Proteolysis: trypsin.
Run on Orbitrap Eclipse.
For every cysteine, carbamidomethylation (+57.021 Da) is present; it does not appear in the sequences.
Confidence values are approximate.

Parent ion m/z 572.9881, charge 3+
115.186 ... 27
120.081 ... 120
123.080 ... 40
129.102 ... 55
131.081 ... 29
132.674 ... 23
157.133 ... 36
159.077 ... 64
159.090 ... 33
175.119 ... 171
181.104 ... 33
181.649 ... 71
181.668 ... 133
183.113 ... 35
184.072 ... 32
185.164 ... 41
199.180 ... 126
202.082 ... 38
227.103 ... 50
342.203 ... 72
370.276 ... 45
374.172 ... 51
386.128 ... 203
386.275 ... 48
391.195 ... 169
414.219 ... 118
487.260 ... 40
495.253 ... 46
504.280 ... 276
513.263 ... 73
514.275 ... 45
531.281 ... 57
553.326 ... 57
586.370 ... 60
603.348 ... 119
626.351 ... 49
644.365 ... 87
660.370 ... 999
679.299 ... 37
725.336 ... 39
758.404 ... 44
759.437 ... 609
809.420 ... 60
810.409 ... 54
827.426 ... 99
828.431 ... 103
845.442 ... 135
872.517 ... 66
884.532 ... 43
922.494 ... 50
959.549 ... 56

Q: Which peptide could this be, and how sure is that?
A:
- TGSLTAINSLVGVLTDR (confidence 0.99)

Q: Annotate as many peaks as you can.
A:
* 175.119 = y1
* 391.195 = y3
* 504.280 = y4
* 603.348 = y5
* 660.370 = y6
* 759.437 = y7
* 872.517 = y8
* 959.549 = y9
* 159.077 = b2
* 531.281 = b6
* 644.365 = b7
* 758.404 = b8
* 845.442 = b9
* 374.172 = y3-NH3
* 487.260 = y4-NH3
* 513.263 = b6-H2O
* 626.351 = b7-H2O
* 827.426 = b9-H2O
* 131.081 = a2
* 184.072 = internal NS-H2O
* 202.082 = internal NS
* 828.431 = b9-H2O+i